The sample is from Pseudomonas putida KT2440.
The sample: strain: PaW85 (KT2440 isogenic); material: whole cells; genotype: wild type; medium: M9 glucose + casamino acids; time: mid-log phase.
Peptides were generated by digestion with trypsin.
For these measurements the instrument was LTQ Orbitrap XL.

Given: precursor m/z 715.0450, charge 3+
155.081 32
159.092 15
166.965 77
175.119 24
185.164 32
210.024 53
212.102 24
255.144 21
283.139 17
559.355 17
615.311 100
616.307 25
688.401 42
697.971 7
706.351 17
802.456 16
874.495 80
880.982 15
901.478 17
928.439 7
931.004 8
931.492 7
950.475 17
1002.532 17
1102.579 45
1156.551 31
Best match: GPGATSQTLDLDISVEGVKQK [strong]
Theoretical neutral mass: 2142.1168 Da; Matched intensity: 37%; Bonds covered: 8 of 20; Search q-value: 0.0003; Organism: Pseudomonas putida; Precursor neutral mass: 2142.113 Da
What each peak is:
155.08 b2
212.10 b3
255.14 a4
283.14 b4
559.36 y5
688.40 y6
874.50 y8
928.44 b10
931.00 y17^2
1156.55 b12